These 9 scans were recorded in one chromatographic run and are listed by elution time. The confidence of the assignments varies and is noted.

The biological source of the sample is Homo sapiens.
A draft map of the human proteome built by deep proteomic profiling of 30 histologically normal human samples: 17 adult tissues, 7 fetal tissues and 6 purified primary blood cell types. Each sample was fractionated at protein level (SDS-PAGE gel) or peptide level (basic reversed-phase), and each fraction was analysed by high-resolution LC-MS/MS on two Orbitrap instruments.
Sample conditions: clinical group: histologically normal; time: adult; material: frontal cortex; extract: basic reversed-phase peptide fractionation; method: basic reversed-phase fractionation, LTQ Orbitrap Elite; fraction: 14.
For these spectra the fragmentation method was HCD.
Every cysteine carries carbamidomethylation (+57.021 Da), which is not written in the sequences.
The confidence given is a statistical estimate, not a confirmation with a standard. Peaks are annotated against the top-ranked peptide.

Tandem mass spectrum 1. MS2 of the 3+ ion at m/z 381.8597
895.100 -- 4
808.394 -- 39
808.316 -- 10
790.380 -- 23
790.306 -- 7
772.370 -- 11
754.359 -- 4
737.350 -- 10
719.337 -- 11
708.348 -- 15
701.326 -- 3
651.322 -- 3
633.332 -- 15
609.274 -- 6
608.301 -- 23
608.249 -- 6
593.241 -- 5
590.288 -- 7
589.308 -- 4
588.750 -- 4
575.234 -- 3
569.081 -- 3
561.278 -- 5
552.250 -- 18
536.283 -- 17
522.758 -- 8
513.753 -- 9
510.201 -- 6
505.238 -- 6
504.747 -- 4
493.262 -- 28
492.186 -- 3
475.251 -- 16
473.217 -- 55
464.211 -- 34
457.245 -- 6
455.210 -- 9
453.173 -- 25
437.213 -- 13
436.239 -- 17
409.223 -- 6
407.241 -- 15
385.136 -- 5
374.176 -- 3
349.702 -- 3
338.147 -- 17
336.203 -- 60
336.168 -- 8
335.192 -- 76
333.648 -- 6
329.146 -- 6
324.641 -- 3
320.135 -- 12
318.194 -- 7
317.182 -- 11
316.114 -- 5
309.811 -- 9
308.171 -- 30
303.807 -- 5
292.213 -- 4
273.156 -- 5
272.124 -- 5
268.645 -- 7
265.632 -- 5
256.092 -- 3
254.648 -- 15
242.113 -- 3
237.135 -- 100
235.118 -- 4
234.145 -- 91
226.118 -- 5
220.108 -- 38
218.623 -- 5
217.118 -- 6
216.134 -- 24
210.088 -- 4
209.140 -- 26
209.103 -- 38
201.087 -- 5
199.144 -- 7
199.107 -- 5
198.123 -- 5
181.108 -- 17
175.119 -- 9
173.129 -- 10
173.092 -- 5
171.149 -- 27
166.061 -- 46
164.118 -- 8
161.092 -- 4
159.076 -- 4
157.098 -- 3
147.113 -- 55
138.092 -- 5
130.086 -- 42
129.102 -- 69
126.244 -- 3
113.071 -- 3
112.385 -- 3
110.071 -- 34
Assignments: 110.071 imm(H), 129.102 y1-H2O, 130.086 y1-NH3, 147.113 y1, 159.076 internal GT, 171.149 a2, 173.092 internal AE-CO, 181.108 internal HA-CO, 199.144 b2, 201.087 internal AE, 209.103 internal HA, 209.140 internal VH-CO, 216.134 y2-H2O, 217.118 y2-NH3, 218.623 y4²⁺, 234.145 y2, 237.135 internal VH, 268.645 b5²⁺, 308.171 internal VHA, 316.114 internal AED, 317.182 y3-H2O, 318.194 b3-H2O, 320.135 internal HAE-H2O, 335.192 y3, 336.203 b3, 338.147 internal HAE, 407.241 b4, 436.239 y4, 437.213 internal VHAE, 453.173 internal HAED, 464.211 y9-H2O²⁺, 473.217 y9²⁺, 475.251 y5-H2O, 493.262 y5, 513.753 y10-H2O²⁺, 536.283 b5
Candidate: VVHAEDGTTSK
Match confidence: 99%
Other candidates: none

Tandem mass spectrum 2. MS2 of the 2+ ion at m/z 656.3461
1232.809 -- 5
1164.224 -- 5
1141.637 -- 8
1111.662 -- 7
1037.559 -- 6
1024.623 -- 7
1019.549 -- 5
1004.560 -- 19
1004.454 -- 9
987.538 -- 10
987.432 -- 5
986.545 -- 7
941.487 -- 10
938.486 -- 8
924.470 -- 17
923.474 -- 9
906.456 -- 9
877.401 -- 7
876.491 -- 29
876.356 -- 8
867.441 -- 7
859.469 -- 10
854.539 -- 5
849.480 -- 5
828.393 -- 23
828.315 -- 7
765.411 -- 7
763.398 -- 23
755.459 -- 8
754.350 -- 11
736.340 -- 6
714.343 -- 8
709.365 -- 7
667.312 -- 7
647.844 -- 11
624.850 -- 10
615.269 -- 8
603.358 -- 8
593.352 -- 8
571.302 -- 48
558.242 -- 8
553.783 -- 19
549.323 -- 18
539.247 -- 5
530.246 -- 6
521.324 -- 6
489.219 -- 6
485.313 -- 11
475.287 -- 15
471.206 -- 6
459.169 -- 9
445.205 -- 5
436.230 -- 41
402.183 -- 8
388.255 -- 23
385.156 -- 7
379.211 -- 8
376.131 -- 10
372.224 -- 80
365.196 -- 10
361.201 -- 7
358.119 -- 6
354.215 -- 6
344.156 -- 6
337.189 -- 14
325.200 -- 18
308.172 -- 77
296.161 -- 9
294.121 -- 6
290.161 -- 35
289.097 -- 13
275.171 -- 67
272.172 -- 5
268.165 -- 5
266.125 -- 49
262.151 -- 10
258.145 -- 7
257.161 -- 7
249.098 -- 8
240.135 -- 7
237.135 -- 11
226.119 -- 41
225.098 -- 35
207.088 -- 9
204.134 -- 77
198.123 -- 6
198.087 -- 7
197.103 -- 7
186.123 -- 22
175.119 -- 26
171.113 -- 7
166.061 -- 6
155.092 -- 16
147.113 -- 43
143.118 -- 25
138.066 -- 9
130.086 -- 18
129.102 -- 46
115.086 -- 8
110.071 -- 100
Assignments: 110.071 imm(H), 129.102 y1-H2O, 130.086 y1-NH3, 143.118 a2, 147.113 y1, 171.113 b2, 186.123 y2-H2O, 204.134 y2, 257.161 y3-H2O, 258.145 y3-NH3, 275.171 y3, 290.161 b3-H2O, 308.172 b3, 358.119 internal CQS-H2O, 365.196 internal VHQ, 376.131 internal CQS, 379.211 internal HQL, 388.255 y4, 402.183 internal QLC, 436.230 b4, 475.287 y5
Candidate: AVHQLCQSLAGK
Match confidence: 99%
Other candidates: none

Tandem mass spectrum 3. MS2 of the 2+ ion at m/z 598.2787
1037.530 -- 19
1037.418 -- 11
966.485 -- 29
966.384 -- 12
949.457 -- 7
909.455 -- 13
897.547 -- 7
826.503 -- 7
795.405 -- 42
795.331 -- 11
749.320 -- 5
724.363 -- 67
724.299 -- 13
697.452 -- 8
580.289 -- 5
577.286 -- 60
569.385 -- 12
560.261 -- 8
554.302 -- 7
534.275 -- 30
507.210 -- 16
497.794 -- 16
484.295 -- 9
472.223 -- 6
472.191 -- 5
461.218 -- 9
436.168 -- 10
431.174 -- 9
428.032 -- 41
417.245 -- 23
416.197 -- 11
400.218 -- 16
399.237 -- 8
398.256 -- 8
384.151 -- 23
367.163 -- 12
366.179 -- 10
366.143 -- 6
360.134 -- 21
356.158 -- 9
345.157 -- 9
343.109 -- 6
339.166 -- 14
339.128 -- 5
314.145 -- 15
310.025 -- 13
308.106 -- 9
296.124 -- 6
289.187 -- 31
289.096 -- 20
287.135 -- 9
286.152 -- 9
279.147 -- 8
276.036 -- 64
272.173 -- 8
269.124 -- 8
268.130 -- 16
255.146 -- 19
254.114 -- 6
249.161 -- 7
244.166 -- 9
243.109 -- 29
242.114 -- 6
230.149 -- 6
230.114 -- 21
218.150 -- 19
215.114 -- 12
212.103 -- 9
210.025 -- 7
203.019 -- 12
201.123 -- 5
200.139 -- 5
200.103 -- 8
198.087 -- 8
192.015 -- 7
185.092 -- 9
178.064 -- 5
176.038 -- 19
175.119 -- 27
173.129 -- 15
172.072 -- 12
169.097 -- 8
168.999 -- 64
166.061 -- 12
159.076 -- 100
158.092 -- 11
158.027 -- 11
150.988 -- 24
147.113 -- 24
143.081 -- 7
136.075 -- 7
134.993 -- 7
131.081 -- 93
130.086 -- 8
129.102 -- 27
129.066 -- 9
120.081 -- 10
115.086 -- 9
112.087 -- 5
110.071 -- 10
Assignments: 120.081 imm(F), 129.102 y1-H2O, 130.086 y1-NH3, 131.081 a2, 147.113 y1, 159.076 b2, 200.103 internal AAG, 200.139 y2-H2O, 201.123 y2-NH3, 212.103 b3-H2O, 218.150 y2, 230.114 b3, 243.109 internal AGN, 269.124 b4-H2O, 287.135 b4, 289.187 y3, 314.145 internal AAGN, 360.134 internal CQA, 384.151 b5-NH3, 399.237 y4-H2O, 400.218 y4-NH3, 417.245 y4, 431.174 internal CQAA, 436.168 internal FCQ
Candidate: SAAGNAFCQAAK
Match confidence: 99%
Other candidates: none

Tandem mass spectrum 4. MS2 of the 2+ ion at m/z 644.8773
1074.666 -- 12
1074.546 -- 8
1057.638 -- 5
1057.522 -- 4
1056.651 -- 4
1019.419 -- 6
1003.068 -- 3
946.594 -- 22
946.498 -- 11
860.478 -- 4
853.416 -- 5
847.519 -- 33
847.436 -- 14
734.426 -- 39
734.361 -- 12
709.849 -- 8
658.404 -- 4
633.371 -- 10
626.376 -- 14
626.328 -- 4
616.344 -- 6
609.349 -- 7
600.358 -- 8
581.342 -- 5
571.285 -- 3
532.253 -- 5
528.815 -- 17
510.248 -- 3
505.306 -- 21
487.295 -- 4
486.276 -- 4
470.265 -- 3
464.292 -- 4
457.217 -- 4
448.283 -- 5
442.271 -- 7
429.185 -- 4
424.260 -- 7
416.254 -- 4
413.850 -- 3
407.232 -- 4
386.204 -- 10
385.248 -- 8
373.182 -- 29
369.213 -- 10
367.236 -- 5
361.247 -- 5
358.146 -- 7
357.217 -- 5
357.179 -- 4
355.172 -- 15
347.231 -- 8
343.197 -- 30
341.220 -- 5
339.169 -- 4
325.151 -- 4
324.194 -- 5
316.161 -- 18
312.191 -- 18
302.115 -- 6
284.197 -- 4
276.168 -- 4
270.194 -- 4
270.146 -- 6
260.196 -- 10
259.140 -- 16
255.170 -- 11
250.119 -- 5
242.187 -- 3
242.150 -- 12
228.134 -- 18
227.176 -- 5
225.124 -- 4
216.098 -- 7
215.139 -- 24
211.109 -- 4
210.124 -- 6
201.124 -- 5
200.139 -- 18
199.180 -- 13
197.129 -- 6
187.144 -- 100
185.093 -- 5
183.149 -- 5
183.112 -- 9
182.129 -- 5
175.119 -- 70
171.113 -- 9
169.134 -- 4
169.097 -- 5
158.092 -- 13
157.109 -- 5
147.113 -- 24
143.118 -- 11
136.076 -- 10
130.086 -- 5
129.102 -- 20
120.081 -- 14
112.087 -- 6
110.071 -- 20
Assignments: 129.102 y1-H2O, 130.086 y1-NH3, 147.113 y1, 187.144 a2, 197.129 b2-H2O, 215.139 b2, 242.187 y2-H2O, 260.196 y2, 341.220 internal IQV, 343.197 b3, 347.231 y3, 424.260 b4-H2O, 442.271 b4, 448.283 y4, 487.295 y5-H2O, 505.306 y5, 528.815 y10-H2O²⁺
Candidate: TIQVITQGTSLK
Match confidence: 99%
Other candidates: none

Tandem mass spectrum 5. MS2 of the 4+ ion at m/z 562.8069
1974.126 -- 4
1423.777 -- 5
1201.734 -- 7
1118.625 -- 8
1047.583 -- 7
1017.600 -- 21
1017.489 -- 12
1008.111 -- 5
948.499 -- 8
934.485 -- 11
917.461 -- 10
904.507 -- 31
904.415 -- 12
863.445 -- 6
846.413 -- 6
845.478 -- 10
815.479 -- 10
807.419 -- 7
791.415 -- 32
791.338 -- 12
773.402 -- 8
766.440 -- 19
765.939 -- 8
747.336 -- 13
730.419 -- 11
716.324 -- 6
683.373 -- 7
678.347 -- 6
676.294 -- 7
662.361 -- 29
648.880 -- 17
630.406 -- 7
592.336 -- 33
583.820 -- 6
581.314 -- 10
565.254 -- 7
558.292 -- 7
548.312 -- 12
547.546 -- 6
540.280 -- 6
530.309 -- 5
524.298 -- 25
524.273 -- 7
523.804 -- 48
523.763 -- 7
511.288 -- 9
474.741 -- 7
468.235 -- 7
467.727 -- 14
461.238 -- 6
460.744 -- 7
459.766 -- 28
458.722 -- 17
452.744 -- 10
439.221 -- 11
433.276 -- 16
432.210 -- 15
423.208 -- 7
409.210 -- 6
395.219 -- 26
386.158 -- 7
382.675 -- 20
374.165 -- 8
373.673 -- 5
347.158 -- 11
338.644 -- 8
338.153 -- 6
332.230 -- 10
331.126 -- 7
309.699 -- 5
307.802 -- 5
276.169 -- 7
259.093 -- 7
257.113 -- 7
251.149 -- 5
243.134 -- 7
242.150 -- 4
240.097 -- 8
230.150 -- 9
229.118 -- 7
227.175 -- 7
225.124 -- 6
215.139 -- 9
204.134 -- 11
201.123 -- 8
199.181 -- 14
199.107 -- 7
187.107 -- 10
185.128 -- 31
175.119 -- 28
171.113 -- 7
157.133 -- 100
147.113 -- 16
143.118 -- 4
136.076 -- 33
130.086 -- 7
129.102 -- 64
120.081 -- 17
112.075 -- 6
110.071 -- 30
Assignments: 110.071 imm(H), 129.102 y1-H2O, 130.086 y1-NH3, 147.113 y1, 157.133 a2, 185.128 b2, 187.107 y2-NH3, 204.134 y2, 242.150 internal AVA, 331.126 internal NDT, 332.230 y3, 433.276 y4, 439.221 b8²⁺, 452.744 y8²⁺, 474.741 b9²⁺, 524.273 b10²⁺, 548.312 y5, 592.336 y11-H2O²⁺
Candidate: ALQQGHNQAVAILLENDTKGK
Match confidence: 99%
Other candidates: none

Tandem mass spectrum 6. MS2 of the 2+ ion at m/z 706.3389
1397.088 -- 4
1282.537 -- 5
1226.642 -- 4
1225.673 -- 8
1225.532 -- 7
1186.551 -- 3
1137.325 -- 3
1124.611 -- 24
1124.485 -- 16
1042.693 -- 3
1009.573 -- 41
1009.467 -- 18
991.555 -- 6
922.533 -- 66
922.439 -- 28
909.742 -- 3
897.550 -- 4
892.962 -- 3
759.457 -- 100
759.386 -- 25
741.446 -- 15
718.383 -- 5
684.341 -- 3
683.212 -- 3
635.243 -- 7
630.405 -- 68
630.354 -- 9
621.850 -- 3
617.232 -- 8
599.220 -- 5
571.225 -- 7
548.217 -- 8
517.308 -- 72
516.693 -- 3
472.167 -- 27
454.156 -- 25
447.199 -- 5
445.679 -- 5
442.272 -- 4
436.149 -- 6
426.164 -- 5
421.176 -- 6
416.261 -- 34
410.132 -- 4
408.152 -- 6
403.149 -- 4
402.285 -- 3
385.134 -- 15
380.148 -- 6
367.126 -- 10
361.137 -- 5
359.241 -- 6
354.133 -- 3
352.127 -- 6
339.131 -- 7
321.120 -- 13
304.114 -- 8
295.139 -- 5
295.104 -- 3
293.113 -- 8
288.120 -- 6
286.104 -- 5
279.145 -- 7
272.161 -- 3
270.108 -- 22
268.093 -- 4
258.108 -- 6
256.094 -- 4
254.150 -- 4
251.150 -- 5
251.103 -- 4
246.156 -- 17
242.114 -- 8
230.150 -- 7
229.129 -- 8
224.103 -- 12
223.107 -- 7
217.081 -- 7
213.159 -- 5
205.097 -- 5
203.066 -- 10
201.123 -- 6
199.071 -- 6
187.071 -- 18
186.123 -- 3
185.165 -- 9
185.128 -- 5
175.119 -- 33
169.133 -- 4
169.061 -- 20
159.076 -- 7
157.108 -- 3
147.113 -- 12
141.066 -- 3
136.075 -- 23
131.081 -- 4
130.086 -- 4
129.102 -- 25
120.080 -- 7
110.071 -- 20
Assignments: 136.075 imm(Y), 157.108 y1-H2O, 159.076 a2, 169.061 b2-H2O, 175.119 y1, 187.071 b2, 229.129 y2-NH3, 246.156 y2, 254.150 internal LTG-H2O, 270.108 b3-H2O, 272.161 internal LTG, 286.104 internal TDS-H2O, 288.120 b3, 304.114 internal TDS, 359.241 y3, 361.137 internal GTDS, 385.134 b4-H2O, 403.149 b4, 416.261 y4, 472.167 b5-H2O, 517.308 y5
Candidate: EGTDSYELTGLAR
Match confidence: 99%
Other candidates: none

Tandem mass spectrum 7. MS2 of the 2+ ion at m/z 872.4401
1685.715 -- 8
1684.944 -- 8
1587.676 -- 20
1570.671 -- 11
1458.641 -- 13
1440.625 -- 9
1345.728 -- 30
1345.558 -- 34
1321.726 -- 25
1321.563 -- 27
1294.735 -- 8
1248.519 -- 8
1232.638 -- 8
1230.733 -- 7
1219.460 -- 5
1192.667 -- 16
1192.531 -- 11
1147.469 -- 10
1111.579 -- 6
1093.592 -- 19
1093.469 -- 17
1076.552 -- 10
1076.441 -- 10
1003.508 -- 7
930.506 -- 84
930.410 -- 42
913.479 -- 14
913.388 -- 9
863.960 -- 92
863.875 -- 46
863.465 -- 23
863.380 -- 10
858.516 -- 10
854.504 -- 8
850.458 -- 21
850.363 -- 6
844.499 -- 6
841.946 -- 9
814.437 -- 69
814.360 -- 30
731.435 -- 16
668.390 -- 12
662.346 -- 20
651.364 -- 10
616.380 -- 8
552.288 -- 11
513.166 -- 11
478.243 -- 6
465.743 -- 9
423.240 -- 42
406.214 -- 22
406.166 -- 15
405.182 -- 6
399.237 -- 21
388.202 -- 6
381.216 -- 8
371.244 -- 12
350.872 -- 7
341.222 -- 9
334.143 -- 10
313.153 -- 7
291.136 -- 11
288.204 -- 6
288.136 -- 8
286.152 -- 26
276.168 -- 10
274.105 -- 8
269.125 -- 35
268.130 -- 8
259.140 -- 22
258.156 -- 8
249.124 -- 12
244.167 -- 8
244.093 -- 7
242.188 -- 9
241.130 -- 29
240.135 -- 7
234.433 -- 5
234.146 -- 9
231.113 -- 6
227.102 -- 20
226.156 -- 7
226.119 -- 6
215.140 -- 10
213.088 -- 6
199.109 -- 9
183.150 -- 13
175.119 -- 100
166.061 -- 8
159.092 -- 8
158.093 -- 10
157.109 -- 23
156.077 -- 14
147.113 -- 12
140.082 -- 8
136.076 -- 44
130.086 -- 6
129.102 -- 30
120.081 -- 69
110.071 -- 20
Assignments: 120.081 imm(F), 136.076 imm(Y), 157.109 y1-H2O, 158.093 y1-NH3, 175.119 y1, 258.156 a2, 259.140 y2-NH3, 269.125 b2-NH3, 276.168 y2, 286.152 b2, 334.143 internal AFD, 371.244 a3, 399.237 b3, 406.214 y3-NH3, 423.240 y3, 465.743 b8²⁺, 552.288 y4, 668.390 b6
Candidate: RELPTAFDYVEFTR
Match confidence: 99%
Other candidates: none

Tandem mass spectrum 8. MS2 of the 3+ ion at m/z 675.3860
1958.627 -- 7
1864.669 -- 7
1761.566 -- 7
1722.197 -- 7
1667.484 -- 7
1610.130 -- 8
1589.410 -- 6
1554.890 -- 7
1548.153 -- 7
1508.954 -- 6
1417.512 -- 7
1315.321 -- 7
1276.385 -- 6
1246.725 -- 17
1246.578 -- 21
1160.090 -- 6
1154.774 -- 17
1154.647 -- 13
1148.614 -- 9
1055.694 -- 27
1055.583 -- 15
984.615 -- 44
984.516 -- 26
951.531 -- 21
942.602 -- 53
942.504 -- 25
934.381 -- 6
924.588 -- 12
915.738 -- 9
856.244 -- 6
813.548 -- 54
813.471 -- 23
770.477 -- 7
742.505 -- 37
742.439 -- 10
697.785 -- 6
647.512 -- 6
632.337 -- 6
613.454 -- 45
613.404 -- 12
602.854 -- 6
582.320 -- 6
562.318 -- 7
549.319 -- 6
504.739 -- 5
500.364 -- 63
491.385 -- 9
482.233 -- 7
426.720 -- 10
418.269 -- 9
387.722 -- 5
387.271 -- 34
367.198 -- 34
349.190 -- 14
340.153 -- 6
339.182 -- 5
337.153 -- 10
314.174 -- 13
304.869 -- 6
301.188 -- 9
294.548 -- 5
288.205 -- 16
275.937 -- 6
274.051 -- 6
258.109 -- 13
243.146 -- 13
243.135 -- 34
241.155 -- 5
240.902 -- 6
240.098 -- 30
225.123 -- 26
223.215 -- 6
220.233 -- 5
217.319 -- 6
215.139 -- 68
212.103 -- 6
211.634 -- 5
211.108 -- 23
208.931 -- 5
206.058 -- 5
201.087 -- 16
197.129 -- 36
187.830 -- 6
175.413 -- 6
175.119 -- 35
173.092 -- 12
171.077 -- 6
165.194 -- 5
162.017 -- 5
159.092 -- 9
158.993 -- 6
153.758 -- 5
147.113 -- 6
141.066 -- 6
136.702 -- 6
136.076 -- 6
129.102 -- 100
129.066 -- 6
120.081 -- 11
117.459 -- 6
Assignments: 175.119 y1, 215.139 a2, 225.123 b2-H2O, 243.135 b2, 288.205 y2, 387.271 y3, 426.720 b7-H2O²⁺, 482.233 b4-H2O, 500.364 y4
Candidate: ELEQQNKVLEAELLVLR
Match confidence: 90%
Other candidates: none

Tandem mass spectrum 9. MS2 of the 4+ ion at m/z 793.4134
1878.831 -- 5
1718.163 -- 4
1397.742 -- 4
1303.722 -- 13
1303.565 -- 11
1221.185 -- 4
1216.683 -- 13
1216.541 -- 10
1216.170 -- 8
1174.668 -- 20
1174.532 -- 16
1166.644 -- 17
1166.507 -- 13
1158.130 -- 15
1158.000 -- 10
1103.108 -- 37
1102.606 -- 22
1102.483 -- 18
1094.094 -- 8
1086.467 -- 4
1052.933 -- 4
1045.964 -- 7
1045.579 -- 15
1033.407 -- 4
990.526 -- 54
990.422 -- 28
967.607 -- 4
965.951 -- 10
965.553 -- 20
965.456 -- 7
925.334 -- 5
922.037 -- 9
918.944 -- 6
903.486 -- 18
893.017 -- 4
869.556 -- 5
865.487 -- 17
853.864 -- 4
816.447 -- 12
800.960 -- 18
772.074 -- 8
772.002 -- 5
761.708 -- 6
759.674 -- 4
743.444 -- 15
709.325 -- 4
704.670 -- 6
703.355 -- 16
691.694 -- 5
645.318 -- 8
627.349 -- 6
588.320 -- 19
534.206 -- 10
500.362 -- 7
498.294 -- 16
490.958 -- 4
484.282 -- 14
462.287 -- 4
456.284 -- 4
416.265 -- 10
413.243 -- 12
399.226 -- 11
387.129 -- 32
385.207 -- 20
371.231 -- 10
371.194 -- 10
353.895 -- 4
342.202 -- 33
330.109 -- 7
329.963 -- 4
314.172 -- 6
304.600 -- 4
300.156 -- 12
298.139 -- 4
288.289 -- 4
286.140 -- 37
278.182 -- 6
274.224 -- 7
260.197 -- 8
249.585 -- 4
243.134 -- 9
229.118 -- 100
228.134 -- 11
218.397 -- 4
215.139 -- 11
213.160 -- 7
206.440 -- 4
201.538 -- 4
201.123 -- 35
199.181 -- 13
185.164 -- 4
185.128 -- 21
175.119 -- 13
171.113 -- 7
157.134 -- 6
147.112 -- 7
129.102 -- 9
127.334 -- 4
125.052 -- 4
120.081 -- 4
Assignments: 175.119 y1, 201.123 a2, 229.118 b2, 342.202 b3, 500.362 y4
Candidate: VELLGDIVQNCSLEDSQIEKERDVILR
Match confidence: 60%
Other candidates: none